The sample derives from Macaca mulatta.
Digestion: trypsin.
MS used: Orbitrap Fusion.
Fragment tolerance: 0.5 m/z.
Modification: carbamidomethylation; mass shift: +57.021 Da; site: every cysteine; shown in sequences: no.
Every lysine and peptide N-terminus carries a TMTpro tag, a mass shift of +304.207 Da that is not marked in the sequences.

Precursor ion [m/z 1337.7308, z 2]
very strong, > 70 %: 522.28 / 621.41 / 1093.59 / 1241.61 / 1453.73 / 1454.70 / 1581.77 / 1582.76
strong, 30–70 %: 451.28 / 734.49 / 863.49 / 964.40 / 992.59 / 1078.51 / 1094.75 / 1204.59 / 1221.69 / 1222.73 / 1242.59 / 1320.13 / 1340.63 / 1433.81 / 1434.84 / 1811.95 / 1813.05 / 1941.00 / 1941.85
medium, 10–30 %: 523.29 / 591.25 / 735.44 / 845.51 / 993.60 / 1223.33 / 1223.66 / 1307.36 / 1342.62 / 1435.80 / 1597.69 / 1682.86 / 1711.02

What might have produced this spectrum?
{"TQGGSQTNYVLQTEELVAK": "99%"}

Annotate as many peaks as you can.
522.28 (y2), 1093.59 (y7), 621.41 (y3), 1241.61 (b9), 1453.73 (b11), 1581.77 (b12), 1582.76 (b12 13C), 1454.70 (b11 13C), 1242.59 (b9 13C), 1813.05 (y13 13C), 734.49 (y4), 1941.00 (b15), 863.49 (y5), 1078.51 (b8), 1221.69 (y8), 451.28 (y1), 1222.73 (y8 13C), 1340.63 (b10), 1811.95 (y13), 1433.81 (y10), 1094.75 (y7 13C), 1434.84 (y10 13C), 1941.85 (b15 13C), 992.59 (y6), 964.40 (b7), 523.29 (y2 13C), 1682.86 (b13), 993.60 (y6 13C), 1711.02 (y12), 591.25 (b3), 845.51 (y5-H2O or b6-H2O)

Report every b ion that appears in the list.
b3, b7, b8, b9, b10, b11, b12, b13 and b15.